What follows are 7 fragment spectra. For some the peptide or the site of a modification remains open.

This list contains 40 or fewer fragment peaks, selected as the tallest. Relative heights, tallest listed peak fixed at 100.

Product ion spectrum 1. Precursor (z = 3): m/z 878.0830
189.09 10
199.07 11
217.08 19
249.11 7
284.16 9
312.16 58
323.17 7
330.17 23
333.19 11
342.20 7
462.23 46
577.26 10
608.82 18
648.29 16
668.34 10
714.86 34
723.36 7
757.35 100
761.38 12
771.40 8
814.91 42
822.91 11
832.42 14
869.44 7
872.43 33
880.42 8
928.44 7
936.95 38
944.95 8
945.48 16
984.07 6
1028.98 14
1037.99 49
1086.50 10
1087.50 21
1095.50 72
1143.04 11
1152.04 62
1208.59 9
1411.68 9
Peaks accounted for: no ion series assigned
Candidate: unidentified
Neutral mass: 2631.227 Da

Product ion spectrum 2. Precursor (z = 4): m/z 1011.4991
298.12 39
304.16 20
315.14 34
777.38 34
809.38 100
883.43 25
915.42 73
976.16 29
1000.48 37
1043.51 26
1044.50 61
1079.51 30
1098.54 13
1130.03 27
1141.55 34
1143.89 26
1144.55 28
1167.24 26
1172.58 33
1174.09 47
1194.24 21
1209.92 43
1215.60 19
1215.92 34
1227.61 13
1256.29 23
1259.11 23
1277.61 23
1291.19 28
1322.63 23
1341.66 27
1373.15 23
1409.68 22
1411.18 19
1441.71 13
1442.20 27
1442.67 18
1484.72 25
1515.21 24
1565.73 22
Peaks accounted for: 304.16 [y2], 809.38 [y13^2+], 915.42 [y15^2+], 1000.48 [y17^2+], 1079.51 [y19^2+], 1130.03 [y20^2+], 1322.63 [y25^2+], 1373.15 [y26^2+], 1515.21 [y28^2+], 1043.51 [y29^3+], 1442.20 [b28^2+], 777.38 [y13-CH4SO^2+], 883.43 [y15-CH4SO^2+], 1144.55 [b10-NH3], 1098.54 [b22-H2O^2+]
Candidate: [Formyl]-LVWQSSSVVFHTGAGISTASGIPDFRGPHGVWTM[Oxidation]EER
Probability correct: 20%
Alternatives: LVWQS[Formyl]SSVVFHTGAGISTASGIPDFRGPHGVWTM[Oxidation]EER (5%); LVWQSS[Formyl]SVVFHTGAGISTASGIPDFRGPHGVWTM[Oxidation]EER (5%); LVWQSSS[Formyl]VVFHTGAGISTASGIPDFRGPHGVWTM[Oxidation]EER (5%); none of these (65%)
Neutral mass: 4041.967 Da

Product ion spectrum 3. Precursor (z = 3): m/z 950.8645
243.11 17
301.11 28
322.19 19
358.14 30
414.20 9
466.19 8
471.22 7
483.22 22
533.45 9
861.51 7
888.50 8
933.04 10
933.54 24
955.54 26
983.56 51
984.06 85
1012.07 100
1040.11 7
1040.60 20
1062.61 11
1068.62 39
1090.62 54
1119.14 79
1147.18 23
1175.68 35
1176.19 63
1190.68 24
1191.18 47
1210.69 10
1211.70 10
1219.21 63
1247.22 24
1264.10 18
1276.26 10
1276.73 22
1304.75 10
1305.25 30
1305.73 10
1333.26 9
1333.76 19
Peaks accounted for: 933.04 [y16^2+], 983.56 [y17^2+], 1012.07 [y18^2+], 1068.62 [y19^2+], 1119.14 [y20^2+], 1175.68 [y21^2+], 1219.21 [y22^2+], 1333.26 [y24^2+], 301.11 [b3], 414.20 [b4], 1210.69 [y22-NH3^2+], 483.22 [b5-H2O], 984.06 [y17^2+ 13C], 1176.19 [y21^2+ 13C], 1333.76 [y24^2+ 13C]
Candidate: NADLSITLGTSLQIRPSGNLPLATK[Glutaryl]R
Probability correct: 30%
Alternatives: none of these (70%)
Neutral mass: 2849.572 Da

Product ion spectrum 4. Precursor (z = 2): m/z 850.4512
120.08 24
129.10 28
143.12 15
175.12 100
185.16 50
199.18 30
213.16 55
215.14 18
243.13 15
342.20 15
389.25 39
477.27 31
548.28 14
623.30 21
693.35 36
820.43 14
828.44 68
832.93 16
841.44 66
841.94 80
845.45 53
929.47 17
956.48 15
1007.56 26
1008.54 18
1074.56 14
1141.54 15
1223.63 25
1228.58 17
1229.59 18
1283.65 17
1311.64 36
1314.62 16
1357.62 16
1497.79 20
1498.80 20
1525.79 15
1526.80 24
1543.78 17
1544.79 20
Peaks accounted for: no ion series assigned
Candidate: unassigned
Neutral mass: 1698.888 Da

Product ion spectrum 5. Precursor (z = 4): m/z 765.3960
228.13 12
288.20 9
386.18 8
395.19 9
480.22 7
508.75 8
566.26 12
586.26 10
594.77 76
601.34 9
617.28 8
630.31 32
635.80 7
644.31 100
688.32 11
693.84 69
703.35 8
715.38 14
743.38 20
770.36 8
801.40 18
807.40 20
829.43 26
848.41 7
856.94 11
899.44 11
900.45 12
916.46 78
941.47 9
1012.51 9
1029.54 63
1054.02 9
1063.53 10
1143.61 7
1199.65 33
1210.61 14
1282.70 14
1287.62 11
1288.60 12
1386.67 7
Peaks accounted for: 288.20 [y2], 601.34 [y5], 715.38 [y6], 829.43 [y7], 916.46 [y8], 1029.54 [y9], 1199.65 [y11], 480.22 [b4], 617.28 [b5], 688.32 [b6], 395.19 [b7^2+], 508.75 [b9^2+], 566.26 [b10^2+], 594.77 [b11^2+], 1287.62 [b12], 644.31 [b12^2+], 1386.67 [b13], 693.84 [b13^2+], 743.38 [b14^2+], 807.40 [b15^2+], 856.94 [b16^2+], 899.44 [y8-NH3], 1012.51 [y9-NH3], 386.18 [b7-H2O^2+], 586.26 [b11-NH3^2+], 1063.53 [b20-NH3^2+], 228.13 [internal-LN]
Candidate: [Carbamidomethyl]-HVDAHATLNDGVVVQVM[Oxidation]GLLSNNNQALR
Probability correct: 25%
Alternatives: H[Carbamidomethyl]VDAHATLNDGVVVQVM[Oxidation]GLLSNNNQALR (25%); HVD[Carbamidomethyl]AHATLNDGVVVQVM[Oxidation]GLLSNNNQALR (10%); HVDAH[Carbamidomethyl]ATLNDGVVVQVM[Oxidation]GLLSNNNQALR (10%); none of these (30%)
Neutral mass: 3057.555 Da

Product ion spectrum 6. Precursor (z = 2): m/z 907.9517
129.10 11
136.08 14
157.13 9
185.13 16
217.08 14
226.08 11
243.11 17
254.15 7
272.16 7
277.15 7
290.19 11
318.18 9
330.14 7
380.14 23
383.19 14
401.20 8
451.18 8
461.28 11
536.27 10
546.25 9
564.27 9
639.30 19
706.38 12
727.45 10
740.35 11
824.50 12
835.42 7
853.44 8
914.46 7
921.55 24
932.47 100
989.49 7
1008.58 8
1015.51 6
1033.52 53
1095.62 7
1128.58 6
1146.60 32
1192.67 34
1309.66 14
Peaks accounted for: no ion series assigned
Candidate: unknown
Neutral mass: 1813.889 Da

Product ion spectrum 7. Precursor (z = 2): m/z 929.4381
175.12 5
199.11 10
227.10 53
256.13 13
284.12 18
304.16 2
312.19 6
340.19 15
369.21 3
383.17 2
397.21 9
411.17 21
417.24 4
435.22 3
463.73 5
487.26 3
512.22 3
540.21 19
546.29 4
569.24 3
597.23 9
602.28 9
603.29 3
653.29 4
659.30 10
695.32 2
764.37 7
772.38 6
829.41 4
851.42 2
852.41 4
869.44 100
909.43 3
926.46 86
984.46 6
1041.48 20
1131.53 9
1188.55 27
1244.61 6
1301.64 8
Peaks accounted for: 175.12 [y1], 304.16 [y2], 417.24 [y3], 546.29 [y4], 772.38 [y6], 869.44 [y7], 435.22 [y7^2+], 1041.48 [y8], 1188.55 [y9], 1301.64 [y10], 764.37 [y12^2+], 851.42 [y7-H2O], 852.41 [y7-NH3], 340.19 [internal-LPE], 397.21 [internal-GLPE], 487.26 [internal-PEIF], 659.30 [internal-PEIFD[Carbamidomethyl]], 695.32 [internal-PPEELE]
Candidate: C[Carbamidomethyl]GLPEIFD[Carbamidomethyl]PPEELER
Probability correct: 65%
Alternatives: C[Carbamidomethyl]GLPEIFDPPE[Carbamidomethyl]ELER (5%); none of these (30%)
Neutral mass: 1856.862 Da

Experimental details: The sample was taken from Homo sapiens. Experimental condition: strain: HEK293T; material: cells; treatment: paclitaxel (mitotic arrest); time: mitosis; medium: DMEM with 10% fetal bovine serum; extract: anti-FLAG immunoprecipitation, in-gel digest. Digestion of the proteins employed trypsin. Spectra were acquired by HCD fragmentation; the instrument was Q Exactive HF.